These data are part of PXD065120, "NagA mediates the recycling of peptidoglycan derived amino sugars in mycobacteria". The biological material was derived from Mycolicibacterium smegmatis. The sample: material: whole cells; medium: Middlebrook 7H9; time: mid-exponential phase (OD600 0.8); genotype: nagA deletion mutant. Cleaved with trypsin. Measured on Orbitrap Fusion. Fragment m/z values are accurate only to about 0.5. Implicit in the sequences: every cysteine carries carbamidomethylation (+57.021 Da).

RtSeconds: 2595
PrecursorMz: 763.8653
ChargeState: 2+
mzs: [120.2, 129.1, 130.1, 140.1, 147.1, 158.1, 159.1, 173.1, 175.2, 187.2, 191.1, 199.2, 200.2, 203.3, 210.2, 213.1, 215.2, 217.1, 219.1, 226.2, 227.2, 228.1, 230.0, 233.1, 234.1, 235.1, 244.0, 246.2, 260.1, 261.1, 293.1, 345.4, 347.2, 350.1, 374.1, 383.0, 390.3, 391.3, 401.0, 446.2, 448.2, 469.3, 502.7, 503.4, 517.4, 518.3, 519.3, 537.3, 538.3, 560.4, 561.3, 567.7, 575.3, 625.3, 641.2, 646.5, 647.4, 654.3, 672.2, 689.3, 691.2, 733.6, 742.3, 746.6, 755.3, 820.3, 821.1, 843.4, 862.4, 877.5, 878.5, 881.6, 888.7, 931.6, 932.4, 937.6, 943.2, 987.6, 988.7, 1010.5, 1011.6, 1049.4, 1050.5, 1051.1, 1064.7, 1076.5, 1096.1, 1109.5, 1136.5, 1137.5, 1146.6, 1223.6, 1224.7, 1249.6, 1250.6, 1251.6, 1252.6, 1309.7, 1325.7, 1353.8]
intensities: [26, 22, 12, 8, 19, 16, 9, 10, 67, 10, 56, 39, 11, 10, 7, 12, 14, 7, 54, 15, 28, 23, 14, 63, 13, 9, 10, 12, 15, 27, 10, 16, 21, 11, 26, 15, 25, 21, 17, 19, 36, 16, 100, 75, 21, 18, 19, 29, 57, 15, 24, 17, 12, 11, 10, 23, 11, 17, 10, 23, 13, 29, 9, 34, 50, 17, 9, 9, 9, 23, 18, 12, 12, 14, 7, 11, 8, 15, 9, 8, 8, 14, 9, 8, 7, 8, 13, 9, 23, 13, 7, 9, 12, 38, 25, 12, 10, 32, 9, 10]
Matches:
#1 FIFDSRDEAAAER (confidence 0.99)
Modifications: none
Bonds covered: 8 of 12
Protein: succinate dehydrogenase (sdhB, I7G4J1)
Organism: Mycolicibacterium smegmatis
Residues the ladder does not order: F1-I2, S5-D7
Fragment ions:
y1: 175.2
y4: 446.2
y5: 517.4
y6: 646.5
y9^2+: 502.7
y10^2+: 560.4
b2: 261.1
b7: 881.6
b8: 1010.5
b11: 1223.6
y11-NH3: 1249.6
b3-H2O: 390.3
b9-NH3: 1064.7
a2: 233.1
p-H2O^2+: 755.3
y6 isotope: 647.4
y11-NH3 isotope: 1250.6